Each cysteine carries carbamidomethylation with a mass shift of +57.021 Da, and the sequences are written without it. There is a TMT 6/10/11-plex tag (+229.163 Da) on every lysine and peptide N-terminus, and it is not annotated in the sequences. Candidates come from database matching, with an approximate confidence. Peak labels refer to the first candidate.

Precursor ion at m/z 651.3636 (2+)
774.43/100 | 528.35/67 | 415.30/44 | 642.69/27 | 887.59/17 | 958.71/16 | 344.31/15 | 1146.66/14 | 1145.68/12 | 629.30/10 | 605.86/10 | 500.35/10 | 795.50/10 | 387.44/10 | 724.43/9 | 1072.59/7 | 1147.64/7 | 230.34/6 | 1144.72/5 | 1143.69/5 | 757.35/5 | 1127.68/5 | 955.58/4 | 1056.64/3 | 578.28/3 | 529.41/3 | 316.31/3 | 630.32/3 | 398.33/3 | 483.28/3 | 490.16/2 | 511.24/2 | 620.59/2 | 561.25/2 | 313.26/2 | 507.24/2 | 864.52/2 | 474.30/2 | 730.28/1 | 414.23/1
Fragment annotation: 507.24: y4; 578.28: y5 +A; 774.43: y7 +PV; 887.59: y8 +I; 958.71: y9 +A; 344.31: b1 +N; 415.30: b2 +A; 528.35: b3 +I; 724.43: b5 +PV; 795.50: b6 +A; 955.58: b7 +C; 1056.64: b8 +T; 1127.68: b9 +A; 490.16: y4-NH3; 561.25: y5-NH3; 757.35: y7-NH3; 398.33: b2-NH3; 511.24: b3-NH3; 316.31: a1; 387.44: a2; 500.35: a3; 642.69: precursor-H2O²⁺; 529.41: b3+i
Ranking:
* NAIPVACTAR (prob. 99%)
Modified residues: only the fixed ones
Chemical formula: C52[13C]4H97N16[15N]O16S
Calculated monoisotopic mass: 1300.7124 Da
Error: +0.2 ppm
Share of listed intensity explained: 80%
Bond coverage: 8 of 9
Protein: Aminoacyl-histidine dipeptidase (PAPYR_5756, A0ABQ8UM35)
Organism: Paratrimastix pyriformis

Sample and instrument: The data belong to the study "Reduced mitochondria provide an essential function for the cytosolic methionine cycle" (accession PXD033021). Sample species: Paratrimastix pyriformis. The sample: material: cells; tmt channels: differential centrifugation subcellular fractions (LOPIT). The proteins had been digested by trypsin. Instrument: Orbitrap Fusion; fragmentation: CID. Fragment m/z values are accurate only to about 0.5.